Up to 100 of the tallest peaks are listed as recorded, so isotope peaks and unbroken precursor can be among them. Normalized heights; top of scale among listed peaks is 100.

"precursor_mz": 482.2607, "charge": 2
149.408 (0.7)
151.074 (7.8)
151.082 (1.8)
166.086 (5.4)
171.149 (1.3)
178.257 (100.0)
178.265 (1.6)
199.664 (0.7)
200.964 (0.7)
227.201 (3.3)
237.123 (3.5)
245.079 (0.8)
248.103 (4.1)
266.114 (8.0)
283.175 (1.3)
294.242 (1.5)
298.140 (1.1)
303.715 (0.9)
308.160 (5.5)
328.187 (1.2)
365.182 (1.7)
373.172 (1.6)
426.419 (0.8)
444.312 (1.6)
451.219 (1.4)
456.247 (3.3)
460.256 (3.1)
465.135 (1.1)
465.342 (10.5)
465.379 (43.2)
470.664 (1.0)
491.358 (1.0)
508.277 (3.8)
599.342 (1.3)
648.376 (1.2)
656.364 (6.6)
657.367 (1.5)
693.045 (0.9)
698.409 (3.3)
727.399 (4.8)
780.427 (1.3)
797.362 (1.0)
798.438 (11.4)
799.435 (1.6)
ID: DIVQSLAAF
How sure: 0.99
Modified residues: none; Molecular formula: C44H70N10O14; Theoretical neutral mass: 962.5073 Da; Precursor mass error: -0.5 ppm; Bond coverage: 5 of 8; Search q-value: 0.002; Protein match: Bifunctional apoptosis regulator (BFAR, Q9NZS9); Protein positions: 111-119; Residues whose order the peaks leave open: D1-V3, S5-L6
What each peak is: 166.086 [y1] | 237.123 [y2] | 308.160 [y3] | 508.277 [y5] | 328.187 [b3] | 456.247 [b4] | 656.364 [b6] | 727.399 [b7] | 798.438 [b8] | 780.427 [b8-H2O] | 657.367 [b6+i] | 799.435 [b8+i]

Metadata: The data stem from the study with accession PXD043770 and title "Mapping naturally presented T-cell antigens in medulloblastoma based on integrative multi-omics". The sample comes from Homo sapiens. Recorded for this sample: material: brain tumor tissue; clinical group: medulloblastoma; extract: HLA class I immunoprecipitation (W6/32). A protease was not used on the sample before the peptides were measured. The spectra come from Orbitrap Fusion Lumos, and fragmentation was by CID.